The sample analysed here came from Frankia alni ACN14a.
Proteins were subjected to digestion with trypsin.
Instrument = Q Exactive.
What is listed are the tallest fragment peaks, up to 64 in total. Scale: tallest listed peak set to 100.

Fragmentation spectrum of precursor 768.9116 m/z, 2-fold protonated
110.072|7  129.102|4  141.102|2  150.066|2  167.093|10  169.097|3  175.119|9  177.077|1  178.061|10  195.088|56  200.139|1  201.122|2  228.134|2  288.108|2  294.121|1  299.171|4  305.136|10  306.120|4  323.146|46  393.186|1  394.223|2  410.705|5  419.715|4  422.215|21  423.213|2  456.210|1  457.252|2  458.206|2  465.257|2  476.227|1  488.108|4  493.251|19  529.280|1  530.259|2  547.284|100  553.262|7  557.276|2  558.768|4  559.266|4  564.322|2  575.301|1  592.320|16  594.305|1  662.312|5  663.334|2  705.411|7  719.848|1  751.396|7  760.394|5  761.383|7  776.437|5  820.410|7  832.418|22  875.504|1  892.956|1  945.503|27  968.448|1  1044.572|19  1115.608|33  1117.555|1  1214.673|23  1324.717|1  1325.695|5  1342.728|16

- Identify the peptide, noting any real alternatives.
  GHQVAVLAVDPSSTR, probability 99%

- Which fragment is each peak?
  y5 547.284
b2 195.088
b3 323.146
y11 1115.608
y9 945.503
y12 1214.673
y8 832.418
b4 422.215
b5 493.251
y10 1044.572
y13 1342.728
b6 592.320
b3-H2O 305.136
a2 167.093
y1 175.119
y7 761.383
imm H 110.072
b7 705.411
y6 662.312
parent-NH3^2 760.394
y13-NH3 1325.695
b8 776.437
b3-NH3 306.120
int QVA 299.171
int QV 228.134
a6 564.322
y5-NH3 530.259
a4 394.223
a5 465.257
int QV-CO 200.139
y13-H2O 1324.717
b6-NH3 575.301
b5-NH3 476.227
b2-H2O 177.077
b9 875.504
y5-H2O 529.280

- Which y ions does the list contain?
  y1, y5, y6, y7, y8, y9, y10, y11, y12 and y13.